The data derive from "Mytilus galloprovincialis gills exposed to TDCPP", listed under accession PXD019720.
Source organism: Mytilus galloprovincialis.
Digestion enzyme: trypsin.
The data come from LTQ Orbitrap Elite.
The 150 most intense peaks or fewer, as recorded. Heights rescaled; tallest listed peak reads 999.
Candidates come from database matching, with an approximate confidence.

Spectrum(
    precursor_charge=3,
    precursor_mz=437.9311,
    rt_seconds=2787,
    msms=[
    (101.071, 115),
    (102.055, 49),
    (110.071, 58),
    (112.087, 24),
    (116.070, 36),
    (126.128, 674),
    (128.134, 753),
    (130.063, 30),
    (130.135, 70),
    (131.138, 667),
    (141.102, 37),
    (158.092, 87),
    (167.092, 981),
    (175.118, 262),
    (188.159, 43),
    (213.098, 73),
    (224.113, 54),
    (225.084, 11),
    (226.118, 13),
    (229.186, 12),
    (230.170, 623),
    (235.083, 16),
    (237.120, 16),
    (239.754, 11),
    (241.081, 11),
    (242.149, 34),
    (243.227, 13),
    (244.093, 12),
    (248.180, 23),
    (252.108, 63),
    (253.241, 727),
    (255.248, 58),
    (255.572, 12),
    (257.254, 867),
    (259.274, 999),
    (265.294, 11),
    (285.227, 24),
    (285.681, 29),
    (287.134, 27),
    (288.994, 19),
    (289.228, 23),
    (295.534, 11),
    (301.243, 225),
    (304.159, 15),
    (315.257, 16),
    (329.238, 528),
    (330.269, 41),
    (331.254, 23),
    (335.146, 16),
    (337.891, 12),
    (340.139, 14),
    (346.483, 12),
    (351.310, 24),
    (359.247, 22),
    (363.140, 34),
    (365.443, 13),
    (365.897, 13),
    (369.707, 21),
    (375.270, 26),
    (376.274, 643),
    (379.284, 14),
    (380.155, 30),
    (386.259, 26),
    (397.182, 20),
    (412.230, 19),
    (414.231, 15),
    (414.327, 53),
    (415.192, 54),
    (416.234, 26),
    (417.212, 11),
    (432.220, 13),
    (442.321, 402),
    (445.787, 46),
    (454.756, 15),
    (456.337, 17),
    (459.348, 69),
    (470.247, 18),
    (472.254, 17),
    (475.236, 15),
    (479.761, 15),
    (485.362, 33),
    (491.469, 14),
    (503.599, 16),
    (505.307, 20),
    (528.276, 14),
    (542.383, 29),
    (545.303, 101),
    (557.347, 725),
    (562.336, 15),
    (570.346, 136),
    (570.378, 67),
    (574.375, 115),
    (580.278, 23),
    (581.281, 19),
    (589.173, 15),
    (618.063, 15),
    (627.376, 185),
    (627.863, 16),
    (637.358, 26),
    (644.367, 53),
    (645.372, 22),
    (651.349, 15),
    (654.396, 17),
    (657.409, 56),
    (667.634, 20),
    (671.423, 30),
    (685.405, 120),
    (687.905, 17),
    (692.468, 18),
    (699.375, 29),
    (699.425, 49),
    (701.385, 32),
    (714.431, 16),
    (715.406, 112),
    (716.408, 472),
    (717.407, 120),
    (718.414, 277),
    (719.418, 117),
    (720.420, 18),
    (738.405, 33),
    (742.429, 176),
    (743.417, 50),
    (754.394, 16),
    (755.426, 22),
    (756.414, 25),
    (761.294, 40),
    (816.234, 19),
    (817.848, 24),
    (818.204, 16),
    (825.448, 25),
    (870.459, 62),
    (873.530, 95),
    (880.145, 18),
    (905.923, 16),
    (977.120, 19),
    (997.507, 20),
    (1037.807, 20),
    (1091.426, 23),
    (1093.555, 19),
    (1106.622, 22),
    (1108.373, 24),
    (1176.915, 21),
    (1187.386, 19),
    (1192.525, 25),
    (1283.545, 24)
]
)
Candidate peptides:
1. (tmt)-VIDQGH(cam)K(tmt) (prob. 90%)
Elemental formula: C52[13C]8H100N14[15N]2O16 | Share of listed intensity explained: 44% | Protein's organism: Mytilus galloprovincialis
Peak assignments:
* 376.274 = y1 +K(tmt)
* 285.681 = y2^2 +H(cam)
* 627.376 = y3 +G
* 755.426 = y4 +Q
* 870.459 = y5 +D
* 329.238 = b1 +(tmt)-V
* 442.321 = b2 +I
* 557.347 = b3 +D
* 685.405 = b4 +Q
* 742.429 = b5 +G
* 359.247 = y1-NH3
* 738.405 = y4-NH3
* 369.707 = y4-NH3^2
* 301.243 = a1
* 414.327 = a2
* 657.409 = a4
* 714.431 = a5
* 101.071 = imm. Q
* 110.071 = imm. H
* 230.170 = tag ion
* 126.128 = reporter ion
* 128.134 = reporter ion
* 130.135 = reporter ion
* 131.138 = reporter ion